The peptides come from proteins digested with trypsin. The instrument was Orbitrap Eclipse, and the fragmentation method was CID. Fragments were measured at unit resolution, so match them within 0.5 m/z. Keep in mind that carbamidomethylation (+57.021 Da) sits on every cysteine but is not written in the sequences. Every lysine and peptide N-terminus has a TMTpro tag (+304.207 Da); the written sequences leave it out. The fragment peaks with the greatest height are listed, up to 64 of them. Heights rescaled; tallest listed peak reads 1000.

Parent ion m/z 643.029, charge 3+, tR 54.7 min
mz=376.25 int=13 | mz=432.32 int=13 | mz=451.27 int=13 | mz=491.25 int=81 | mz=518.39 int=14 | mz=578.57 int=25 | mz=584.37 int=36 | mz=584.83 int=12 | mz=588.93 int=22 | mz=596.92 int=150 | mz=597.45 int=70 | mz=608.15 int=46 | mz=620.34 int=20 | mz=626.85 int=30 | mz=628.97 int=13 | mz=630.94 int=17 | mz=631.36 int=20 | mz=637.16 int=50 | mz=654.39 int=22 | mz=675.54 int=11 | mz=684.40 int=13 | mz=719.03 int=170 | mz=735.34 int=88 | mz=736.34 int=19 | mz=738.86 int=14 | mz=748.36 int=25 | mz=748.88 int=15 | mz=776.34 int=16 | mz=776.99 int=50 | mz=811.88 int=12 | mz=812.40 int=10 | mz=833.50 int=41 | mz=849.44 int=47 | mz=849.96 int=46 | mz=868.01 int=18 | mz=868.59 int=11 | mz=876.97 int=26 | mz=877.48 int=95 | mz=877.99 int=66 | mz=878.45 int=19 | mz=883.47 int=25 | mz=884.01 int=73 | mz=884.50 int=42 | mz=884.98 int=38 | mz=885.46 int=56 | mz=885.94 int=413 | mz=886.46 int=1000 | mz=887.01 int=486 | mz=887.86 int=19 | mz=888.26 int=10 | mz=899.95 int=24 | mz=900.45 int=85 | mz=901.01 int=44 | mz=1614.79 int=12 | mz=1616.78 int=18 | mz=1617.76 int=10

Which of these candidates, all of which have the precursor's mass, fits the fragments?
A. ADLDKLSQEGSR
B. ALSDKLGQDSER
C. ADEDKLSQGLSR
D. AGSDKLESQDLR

C, sequence ADEDKLSQGLSR. Matching b and y ions: 6 for A, 4 for B, 15 for C and 4 for D.

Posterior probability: 0.99
Identified fragments: b2 = 491.25, b5++ = 584.37, y8++ = 596.92, p-H2O+++ = 637.16, y9++ = 654.39, y10++ = 719.03, b4 = 735.34, b4 iso1 = 736.34, b8++ = 748.36, b10++ = 833.50, b11++ = 877.48